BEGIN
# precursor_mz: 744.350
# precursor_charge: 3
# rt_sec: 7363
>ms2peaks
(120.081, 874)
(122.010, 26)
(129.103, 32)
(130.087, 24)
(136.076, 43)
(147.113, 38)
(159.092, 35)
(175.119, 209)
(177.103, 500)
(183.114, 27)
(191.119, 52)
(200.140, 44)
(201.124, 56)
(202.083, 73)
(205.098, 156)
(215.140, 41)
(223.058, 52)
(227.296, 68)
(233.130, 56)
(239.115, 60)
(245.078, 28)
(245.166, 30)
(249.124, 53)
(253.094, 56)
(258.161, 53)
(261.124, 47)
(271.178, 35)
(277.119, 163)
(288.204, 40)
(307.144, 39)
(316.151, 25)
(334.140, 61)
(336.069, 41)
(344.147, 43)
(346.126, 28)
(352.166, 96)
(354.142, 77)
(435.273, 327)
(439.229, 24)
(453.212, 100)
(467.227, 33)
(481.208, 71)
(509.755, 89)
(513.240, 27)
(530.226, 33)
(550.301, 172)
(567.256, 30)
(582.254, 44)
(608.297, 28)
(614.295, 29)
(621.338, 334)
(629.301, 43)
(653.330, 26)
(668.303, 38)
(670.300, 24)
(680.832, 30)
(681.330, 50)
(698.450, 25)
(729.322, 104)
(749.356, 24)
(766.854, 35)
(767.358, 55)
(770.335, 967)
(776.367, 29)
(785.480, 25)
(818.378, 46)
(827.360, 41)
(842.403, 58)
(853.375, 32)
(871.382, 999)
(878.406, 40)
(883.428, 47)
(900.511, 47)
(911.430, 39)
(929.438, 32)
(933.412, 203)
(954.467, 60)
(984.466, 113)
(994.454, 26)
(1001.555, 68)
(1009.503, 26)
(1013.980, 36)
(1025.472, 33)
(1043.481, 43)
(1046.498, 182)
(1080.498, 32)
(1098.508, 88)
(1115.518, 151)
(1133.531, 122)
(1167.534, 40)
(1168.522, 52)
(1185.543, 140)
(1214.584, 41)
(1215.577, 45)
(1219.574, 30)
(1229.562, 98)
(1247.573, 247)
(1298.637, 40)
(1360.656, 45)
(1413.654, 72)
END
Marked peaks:
175.119  y1 +R
288.204  y2 +L
435.273  y3 +F
550.301  y4 +D
621.338  y5 +A
770.335  y6 +C[Methylthio]
871.382  y7 +T
984.466  y8 +L
1098.508  y9 +N
1185.543  y10 +S
1298.637  y11 +I
1413.654  y12 +D
1013.980  y17^2
205.098  b2 +GF
352.166  b3 +F
481.208  b4 +E
681.330  b6 +VT
818.378  b7 +H
933.412  b8 +D
1046.498  b9 +I
1133.531  b10 +S
1247.573  b11 +N
1360.656  b12 +L
680.832  b12^2
271.178  y2-NH3
853.375  y7-H2O
1080.498  y9-H2O
1167.534  y10-H2O
1168.522  y10-NH3
766.854  y13-H2O^2
1115.518  b10-H2O
1229.562  b11-H2O
177.103  a2
453.212  a4
653.330  a6
1219.574  a11
183.114  internal VT-H2O
201.124  internal VT
202.083  internal SN
215.140  internal LT
239.115  internal TH
249.124  internal FE-CO
253.094  internal HD
277.119  internal FE
316.151  internal DIS
334.140  internal ADF
336.069  internal C[Methylthio]AD
354.142  internal THD
467.227  internal EVTH
120.081  imm F
767.358  y13-H2O^2 isotope
Peptide matches:
1) GFFEVTHDISNLTC[Methylthio]ADFLR, 99%
Mods: methylthio (MMTS) blocking on C14; Formula: C99H147N25O30S2; Explained intensity: 79%; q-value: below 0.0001; Observed mass: 2230.028 Da; Order not shown by the fragments: G1-F2, V5-T6

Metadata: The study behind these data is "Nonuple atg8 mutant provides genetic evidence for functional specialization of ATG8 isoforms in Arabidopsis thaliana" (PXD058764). Species of origin: Arabidopsis thaliana. Conditions of this sample: strain: Col-0; material: seedlings, 7-day-old; extract: streptavidin pull-down of biotinylated proteins, on-bead trypsin digest. Proteolysis: trypsin. MS instrument: Orbitrap Exploris 480 | fragmentation: HCD.